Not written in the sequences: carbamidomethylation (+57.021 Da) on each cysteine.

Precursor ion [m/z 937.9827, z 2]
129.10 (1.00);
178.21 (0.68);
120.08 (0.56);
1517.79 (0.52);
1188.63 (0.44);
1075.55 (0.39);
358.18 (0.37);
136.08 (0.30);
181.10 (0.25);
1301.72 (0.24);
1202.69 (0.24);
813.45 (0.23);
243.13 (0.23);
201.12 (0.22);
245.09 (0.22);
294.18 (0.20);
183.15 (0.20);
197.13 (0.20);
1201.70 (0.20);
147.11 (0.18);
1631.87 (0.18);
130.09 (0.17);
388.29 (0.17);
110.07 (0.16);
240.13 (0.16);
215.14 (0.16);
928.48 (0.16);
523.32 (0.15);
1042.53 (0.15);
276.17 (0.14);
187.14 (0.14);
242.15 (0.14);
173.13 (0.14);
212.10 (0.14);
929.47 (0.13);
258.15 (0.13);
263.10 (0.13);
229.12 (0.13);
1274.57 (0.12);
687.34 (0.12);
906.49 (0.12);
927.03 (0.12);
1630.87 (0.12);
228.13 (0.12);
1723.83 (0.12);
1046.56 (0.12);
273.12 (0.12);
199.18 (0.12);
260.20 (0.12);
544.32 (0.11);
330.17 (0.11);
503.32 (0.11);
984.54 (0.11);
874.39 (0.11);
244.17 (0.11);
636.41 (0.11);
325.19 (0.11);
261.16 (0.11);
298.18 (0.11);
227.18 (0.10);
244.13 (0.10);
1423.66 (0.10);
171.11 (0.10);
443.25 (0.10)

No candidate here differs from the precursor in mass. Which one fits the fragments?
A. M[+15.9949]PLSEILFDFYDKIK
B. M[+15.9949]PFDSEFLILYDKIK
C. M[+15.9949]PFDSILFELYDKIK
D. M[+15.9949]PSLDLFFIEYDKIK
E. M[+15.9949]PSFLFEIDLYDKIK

A
How many b and y ions match? 14 for A, 6 for B, 6 for C, 7 for D and 6 for E.

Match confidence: near certain, 99%
Labelled peaks: 120.08 is Imm-F; 129.10 is y1-H2O; 130.09 is y1-NH3; 136.08 is Imm-Y; 147.11 is y1; 181.10 is b2-CH4SO; 245.09 is b2; 260.20 is y2; 294.18 is b3-CH4SO; 298.18 is PLS internal; 330.17 is LSE internal; 358.18 is b3; 388.29 is y3; 443.25 is LSEI internal; 503.32 is y4; 687.34 is b6; 813.45 is y6; 928.48 is y7; 929.47 is precursor-NH3²⁺; 1075.55 is y8; 1188.63 is y9; 1301.72 is y10; 1517.79 is y12; 1630.87 is y13; 1631.87 is y13+i